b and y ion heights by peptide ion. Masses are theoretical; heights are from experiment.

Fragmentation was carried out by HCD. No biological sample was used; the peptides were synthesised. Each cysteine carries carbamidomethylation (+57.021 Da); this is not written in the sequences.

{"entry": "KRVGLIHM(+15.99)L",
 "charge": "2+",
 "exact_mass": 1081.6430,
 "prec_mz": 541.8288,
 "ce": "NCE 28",
 "ions": [[132.102, 2, "y(1)"], [279.137, 49, "y(2)"], [285.203, 4, "b(2)"], [402.764, 88, "b(7)^2+"], [416.196, 33, "y(3)"], [476.281, 100, "b(8)^2+"], [477.781, 6, "y(8)^2+"], [529.280, 6, "y(4)"], [554.377, 11, "b(5)"], [667.461, 44, "b(6)"], [798.454, 6, "y(7)"], [804.520, 69, "b(7)"]]}

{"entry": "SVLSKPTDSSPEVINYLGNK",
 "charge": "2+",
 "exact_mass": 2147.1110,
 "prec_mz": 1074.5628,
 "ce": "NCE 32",
 "ions": [[147.113, 5, "y(1)"], [187.108, 48, "b(2)"], [261.156, 12, "y(2)"], [300.192, 44, "b(3)"], [318.177, 36, "y(3)"], [387.224, 35, "b(4)"], [431.261, 20, "y(4)"], [515.319, 9, "b(5)"], [594.325, 14, "y(5)"], [614.806, 3, "b(12)^2+"], [664.341, 6, "b(13)^2+"], [708.367, 35, "y(6)"], [720.883, 3, "b(14)^2+"], [817.407, 8, "y(15)^2+"], [821.452, 25, "y(7)"], [828.446, 13, "b(8)"], [859.436, 4, "b(16)^2+"], [881.455, 16, "y(16)^2+"], [920.520, 5, "y(8)"], [924.971, 6, "y(17)^2+"], [981.513, 8, "y(18)^2+"], [1002.510, 8, "b(10)"], [1146.615, 31, "y(10)"], [1228.606, 7, "b(12)"], [1233.647, 12, "y(11)"], [1320.679, 22, "y(12)"], [1327.674, 8, "b(13)"], [1435.706, 8, "y(13)"], [1440.758, 8, "b(14)"], [1536.754, 8, "y(14)"], [1554.801, 5, "b(15)"], [1633.807, 100, "y(15)"], [1717.864, 4, "b(16)"], [1761.902, 4, "y(16)"]]}

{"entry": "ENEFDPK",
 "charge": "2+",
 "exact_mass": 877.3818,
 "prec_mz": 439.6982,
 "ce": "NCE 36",
 "ions": [[147.113, 20, "y(1)"], [244.093, 5, "b(2)"], [244.166, 100, "y(2)"], [359.193, 3, "y(3)"], [373.135, 1, "b(3)"], [506.261, 2, "y(4)"], [635.304, 1, "y(5)"]]}

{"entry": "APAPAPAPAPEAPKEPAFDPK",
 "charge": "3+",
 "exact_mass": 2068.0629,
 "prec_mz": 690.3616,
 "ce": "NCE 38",
 "ions": [[147.113, 18, "y(1)"], [169.097, 100, "b(2)"], [240.134, 47, "b(3)"], [244.166, 81, "y(2)"], [337.187, 32, "b(4)"], [408.224, 16, "b(5)"], [505.277, 4, "b(6)"], [506.261, 3, "y(4)"], [550.293, 4, "y(10)^2+"], [576.314, 8, "b(7)"], [663.340, 13, "y(12)^2+"], [674.351, 16, "y(6)"], [747.385, 8, "y(14)^2+"], [803.393, 4, "y(7)"], [831.430, 3, "y(16)^2+"], [1028.541, 8, "y(9)"], [1099.578, 4, "y(10)"], [1325.674, 7, "y(12)"], [1493.763, 3, "y(14)"]]}

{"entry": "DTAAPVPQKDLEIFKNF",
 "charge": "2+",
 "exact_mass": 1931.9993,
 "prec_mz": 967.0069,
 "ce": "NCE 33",
 "ions": [[166.086, 6, "y(1)"], [217.082, 26, "b(2)"], [280.129, 23, "y(2)"], [288.119, 100, "b(3)"], [359.156, 77, "b(4)"], [408.224, 58, "y(3)"], [456.209, 33, "b(5)"], [512.259, 3, "b(10)^2+"], [555.293, 37, "y(4)"], [568.801, 2, "b(11)^2+"], [633.322, 10, "b(12)^2+"], [641.346, 1, "y(10)^2+"], [668.377, 7, "y(5)"], [689.864, 44, "b(13)^2+"], [689.872, 44, "y(11)^2+"], [739.406, 1, "y(12)^2+"], [763.398, 1, "b(14)^2+"], [780.389, 4, "b(8)"], [787.932, 12, "y(13)^2+"], [797.419, 5, "y(6)"], [823.451, 7, "y(14)^2+"], [884.467, 12, "b(16)^2+"], [908.484, 3, "b(9)"], [909.493, 2, "y(16)^2+"], [910.503, 5, "y(7)"], [1023.511, 7, "b(10)"], [1025.530, 5, "y(8)"], [1136.595, 8, "b(11)"], [1153.625, 4, "y(9)"], [1265.637, 19, "b(12)"], [1378.721, 39, "b(13)"], [1378.737, 39, "y(11)"], [1525.790, 3, "b(14)"], [1574.858, 6, "y(13)"]]}

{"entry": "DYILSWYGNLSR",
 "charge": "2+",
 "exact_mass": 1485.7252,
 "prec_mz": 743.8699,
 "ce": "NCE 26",
 "ions": [[175.119, 3, "y(1)"], [262.151, 7, "y(2)"], [279.098, 65, "b(2)"], [375.235, 3, "y(3)"], [392.182, 67, "b(3)"], [448.225, 2, "y(7)^2+"], [489.278, 4, "y(4)"], [491.741, 1, "y(8)^2+"], [505.266, 11, "b(4)"], [546.299, 34, "y(5)"], [548.283, 2, "y(9)^2+"], [592.298, 8, "b(5)"], [604.825, 3, "y(10)^2+"], [709.363, 48, "y(6)"], [778.377, 2, "b(6)"], [895.442, 48, "y(7)"], [941.440, 2, "b(7)"], [982.474, 100, "y(8)"], [1095.558, 63, "y(9)"], [1208.642, 8, "y(10)"], [1225.589, 1, "b(10)"]]}

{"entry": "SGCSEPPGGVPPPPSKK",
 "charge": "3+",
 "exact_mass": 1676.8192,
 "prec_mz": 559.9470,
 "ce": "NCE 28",
 "ions": [[145.061, 2, "b(2)"], [147.113, 6, "y(1)"], [278.676, 3, "y(5)^2+"], [305.091, 8, "b(3)"], [327.203, 5, "y(6)^2+"], [375.729, 100, "y(7)^2+"], [521.166, 8, "b(5)"], [556.345, 9, "y(5)"], [579.338, 54, "y(12)^2+"], [643.859, 4, "y(13)^2+"], [653.398, 14, "y(6)"], [687.375, 11, "y(14)^2+"], [750.451, 52, "y(7)"], [767.390, 5, "y(15)^2+"], [829.315, 21, "b(9)"], [928.383, 20, "b(10)"]]}

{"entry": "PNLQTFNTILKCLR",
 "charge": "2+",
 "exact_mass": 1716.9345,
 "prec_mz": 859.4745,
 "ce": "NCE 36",
 "ions": [[175.119, 22, "y(1)"], [212.103, 100, "b(2)"], [325.187, 45, "b(3)"], [448.234, 23, "y(3)"], [453.246, 12, "b(4)"], [576.329, 22, "y(4)"], [689.413, 24, "y(5)"], [802.497, 17, "y(6)"], [903.544, 21, "y(7)"], [1017.587, 39, "y(8)"], [1164.656, 40, "y(9)"], [1265.703, 58, "y(10)"], [1393.762, 22, "y(11)"], [1506.846, 10, "y(12)"]]}

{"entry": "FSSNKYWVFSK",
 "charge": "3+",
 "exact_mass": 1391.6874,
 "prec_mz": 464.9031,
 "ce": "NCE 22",
 "ions": [[147.113, 2, "y(1)"], [191.110, 1, "y(3)^2+"], [234.145, 4, "y(2)"], [235.108, 16, "b(2)"], [240.644, 1, "y(4)^2+"], [282.642, 1, "b(5)^2+"], [333.684, 1, "y(5)^2+"], [364.174, 1, "b(6)^2+"], [381.213, 11, "y(3)"], [415.216, 2, "y(6)^2+"], [436.183, 1, "b(4)"], [457.214, 4, "b(7)^2+"], [479.263, 2, "y(7)^2+"], [480.282, 11, "y(4)"], [506.748, 1, "b(8)^2+"], [536.285, 5, "y(8)^2+"], [564.278, 2, "b(5)"], [579.801, 79, "y(9)^2+"], [623.317, 100, "y(10)^2+"], [666.361, 9, "y(5)"], [727.341, 3, "b(6)"], [829.424, 6, "y(6)"], [913.420, 3, "b(7)"], [957.519, 1, "y(7)"], [1012.489, 2, "b(8)"], [1071.562, 1, "y(8)"]]}

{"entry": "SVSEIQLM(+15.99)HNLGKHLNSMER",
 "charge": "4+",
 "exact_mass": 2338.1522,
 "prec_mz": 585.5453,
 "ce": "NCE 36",
 "ions": [[175.119, 95, "y(1)"], [187.108, 97, "b(2)"], [443.714, 45, "y(7)^2+"], [522.234, 34, "y(4)"], [536.272, 33, "y(9)^2+"], [636.277, 78, "y(5)"], [646.333, 23, "y(16)^3+"], [718.358, 100, "y(18)^3+"], [718.365, 100, "y(12)^2+"], [749.361, 91, "y(6)"], [751.381, 31, "y(19)^3+"], [791.883, 27, "y(13)^2+"], [848.424, 33, "y(14)^2+"], [886.420, 84, "y(7)"], [1014.515, 27, "y(8)"], [1071.536, 25, "y(9)"], [1184.620, 22, "y(10)"], [1298.663, 26, "y(11)"]]}

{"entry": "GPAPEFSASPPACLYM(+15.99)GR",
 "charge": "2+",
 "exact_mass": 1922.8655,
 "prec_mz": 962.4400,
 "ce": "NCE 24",
 "ions": [[155.081, 2, "b(2)"], [175.119, 1, "y(1)"], [226.119, 4, "b(3)"], [232.140, 3, "y(2)"], [379.176, 3, "y(3)"], [452.214, 6, "b(5)"], [540.752, 4, "y(9)^2+"], [542.239, 4, "y(4)"], [599.282, 10, "b(6)"], [655.323, 3, "y(5)"], [686.314, 8, "b(7)"], [736.837, 2, "y(13)^2+"], [757.352, 13, "b(8)"], [815.354, 4, "y(6)"], [844.384, 29, "b(9)"], [849.884, 94, "y(15)^2+"], [885.403, 9, "y(16)^2+"], [933.929, 3, "y(17)^2+"], [941.436, 2, "b(10)"], [983.444, 9, "y(8)"], [1080.496, 100, "y(9)"], [1167.529, 35, "y(10)"], [1238.566, 17, "y(11)"], [1325.598, 23, "y(12)"], [1382.641, 2, "b(14)"], [1472.666, 13, "y(13)"], [1601.709, 2, "y(14)"], [1698.761, 5, "y(15)"], [1769.799, 4, "y(16)"]]}

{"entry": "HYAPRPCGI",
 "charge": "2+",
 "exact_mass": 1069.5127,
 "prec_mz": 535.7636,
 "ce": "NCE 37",
 "ions": [[132.102, 46, "y(1)"], [301.130, 43, "b(2)"], [446.207, 25, "y(4)"], [699.361, 32, "y(6)"], [770.398, 100, "y(7)"], [933.461, 97, "y(8)"]]}

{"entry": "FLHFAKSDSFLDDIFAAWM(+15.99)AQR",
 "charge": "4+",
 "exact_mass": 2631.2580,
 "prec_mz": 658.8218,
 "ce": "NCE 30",
 "ions": [[175.119, 17, "y(1)"], [261.160, 26, "b(2)"], [354.168, 19, "y(5)^2+"], [374.215, 19, "y(3)"], [389.687, 8, "y(6)^2+"], [498.740, 7, "y(8)^2+"], [521.250, 26, "y(4)"], [704.848, 8, "b(12)^2+"], [707.329, 40, "y(5)"], [762.362, 100, "b(13)^2+"], [778.366, 31, "y(6)"], [818.904, 42, "b(14)^2+"], [849.404, 19, "y(7)"], [892.438, 11, "b(15)^2+"], [927.957, 11, "b(16)^2+"]]}

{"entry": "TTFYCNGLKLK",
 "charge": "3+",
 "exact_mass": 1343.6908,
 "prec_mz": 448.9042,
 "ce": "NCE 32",
 "ions": [[147.113, 76, "y(1)"], [203.103, 48, "b(2)"], [260.197, 46, "y(2)"], [350.171, 4, "b(3)"], [388.292, 33, "y(3)"], [416.739, 29, "y(7)^2+"], [498.271, 70, "y(8)^2+"], [501.376, 11, "y(4)"], [558.397, 38, "y(5)"], [571.805, 48, "y(9)^2+"], [622.329, 8, "y(10)^2+"], [672.440, 55, "y(6)"], [832.471, 100, "y(7)"], [995.534, 42, "y(8)"]]}